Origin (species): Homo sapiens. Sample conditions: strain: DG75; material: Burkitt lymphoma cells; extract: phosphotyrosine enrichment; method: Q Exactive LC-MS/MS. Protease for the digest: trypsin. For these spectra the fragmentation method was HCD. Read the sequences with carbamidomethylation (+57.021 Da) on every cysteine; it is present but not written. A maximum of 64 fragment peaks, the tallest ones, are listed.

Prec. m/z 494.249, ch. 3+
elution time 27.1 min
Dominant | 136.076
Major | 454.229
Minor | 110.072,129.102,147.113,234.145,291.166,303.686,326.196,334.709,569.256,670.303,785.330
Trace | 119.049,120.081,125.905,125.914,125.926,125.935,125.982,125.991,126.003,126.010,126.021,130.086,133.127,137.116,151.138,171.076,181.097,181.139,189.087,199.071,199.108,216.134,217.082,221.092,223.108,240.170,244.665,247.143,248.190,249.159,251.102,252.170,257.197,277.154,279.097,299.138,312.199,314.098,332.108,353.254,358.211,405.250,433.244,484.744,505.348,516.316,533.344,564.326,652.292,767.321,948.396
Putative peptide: KKLYYDTDYGSK, 99%
Modified residues: none | Monoisotopic mass: 1479.7246 Da | Intensity explained: 68% | Neutral mass: 1479.725 Da | Order not shown by the fragments: L3-Y4
Peak identities:
129.10  b2²⁺
130.09  y1-NH3
136.08  Y immonium
147.11  y1
189.09  internal DT-CO
199.07  internal DT-H2O
216.13  y2-H2O
217.08  internal DT
221.09  internal YG
234.15  y2
240.17  b2-NH3
249.16  internal LY-CO
251.10  internal YD-CO
257.20  b2
277.15  internal LY
279.10  internal YD
291.17  y3
314.10  internal DTD-H2O
332.11  internal DTD
353.25  b3-NH3
405.25  internal KLY
454.23  y4
505.35  a4
516.32  b4-NH3
533.34  b4
569.26  y5
652.29  y6-H2O
670.30  y6
767.32  y7-H2O
785.33  y7
948.40  y8